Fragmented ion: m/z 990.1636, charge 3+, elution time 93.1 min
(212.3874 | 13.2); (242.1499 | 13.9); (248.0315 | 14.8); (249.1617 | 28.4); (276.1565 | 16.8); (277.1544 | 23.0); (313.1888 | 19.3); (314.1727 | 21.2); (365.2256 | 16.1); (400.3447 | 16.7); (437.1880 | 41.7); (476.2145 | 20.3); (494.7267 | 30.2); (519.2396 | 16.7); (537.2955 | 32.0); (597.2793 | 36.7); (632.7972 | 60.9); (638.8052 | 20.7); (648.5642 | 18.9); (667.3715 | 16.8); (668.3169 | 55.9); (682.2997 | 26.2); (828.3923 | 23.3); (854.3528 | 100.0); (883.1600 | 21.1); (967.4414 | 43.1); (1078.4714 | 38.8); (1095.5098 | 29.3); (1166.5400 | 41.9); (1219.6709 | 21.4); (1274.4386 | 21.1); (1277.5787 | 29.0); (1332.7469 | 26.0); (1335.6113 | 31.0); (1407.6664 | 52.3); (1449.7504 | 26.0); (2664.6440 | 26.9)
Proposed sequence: LYC(+57.02)PTSSAAELAALILQAQLGDYNEEK (90%)
Molecular formula: C130H206N32O45S
Error: +5.2 ppm
Bonds covered: 11 of 26
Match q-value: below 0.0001
Order not shown by the fragments: L1-Y2, P4-A13, L16-Q17, G21-D22, N24-E25, E26-K27
Fragment matches:
242.15: internal-LQ
249.16: a(2)
276.16: y(2)
277.15: b(2)
313.19: internal-LQA
314.17: internal-AEL
437.19: b(3)
519.24: y(4)
638.81: y(11)-H2O(2+)
682.30: y(5)
854.35: y(7)
967.44: y(8)
1078.47: y(9)-NH3
1095.51: y(9)
1166.54: y(10)
1277.58: y(11)-NH3
1335.61: b(13)
1407.67: y(12)

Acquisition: enzyme=trypsin. Acquired with HCD fragmentation.